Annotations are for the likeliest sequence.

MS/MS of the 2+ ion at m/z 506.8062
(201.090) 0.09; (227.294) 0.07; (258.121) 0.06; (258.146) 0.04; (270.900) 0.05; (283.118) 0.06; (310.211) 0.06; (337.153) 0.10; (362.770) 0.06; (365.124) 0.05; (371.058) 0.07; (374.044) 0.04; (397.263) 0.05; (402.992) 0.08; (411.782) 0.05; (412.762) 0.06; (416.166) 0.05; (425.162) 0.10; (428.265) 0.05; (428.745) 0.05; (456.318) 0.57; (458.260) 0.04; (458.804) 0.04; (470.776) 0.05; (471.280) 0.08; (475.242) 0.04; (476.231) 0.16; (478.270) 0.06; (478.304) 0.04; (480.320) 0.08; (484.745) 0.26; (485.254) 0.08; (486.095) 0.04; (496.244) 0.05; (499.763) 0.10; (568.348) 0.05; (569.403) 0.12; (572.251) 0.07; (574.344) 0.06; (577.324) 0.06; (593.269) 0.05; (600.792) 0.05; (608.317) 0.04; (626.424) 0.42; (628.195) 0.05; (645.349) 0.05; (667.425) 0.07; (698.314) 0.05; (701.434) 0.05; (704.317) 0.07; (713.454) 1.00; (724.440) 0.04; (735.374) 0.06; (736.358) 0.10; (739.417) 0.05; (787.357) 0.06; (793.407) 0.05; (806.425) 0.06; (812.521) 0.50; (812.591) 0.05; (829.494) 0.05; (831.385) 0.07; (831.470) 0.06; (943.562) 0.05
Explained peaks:
| m/z | ion |
|---|---|
| 201.090 | b2 |
| 258.146 | internal SGL |
| 310.211 | internal PLV |
| 456.318 | y4 |
| 471.280 | y9++ |
| 569.403 | y5 |
| 626.424 | y6 |
| 713.454 | y7 |
| 812.521 | y8 |
Match: AEVSGLPLVK
Confidence: confident, 99%
Formula: C46H81N11O14 | Precursor error: +1.4 ppm | Bond coverage: 6 of 9 | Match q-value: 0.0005 | Observed mass: 1011.598 Da | Residues the ladder does not order: P7-K10

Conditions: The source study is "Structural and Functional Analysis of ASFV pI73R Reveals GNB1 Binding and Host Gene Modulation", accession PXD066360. Species sampled: Sus scrofa domesticus. Conditions of this sample: strain: WSL (wild boar lung cell line); material: cells; genotype: overexpression of ASFV pI73R-GFP. Cleavage enzyme: trypsin. Source instrument: timsTOF Pro.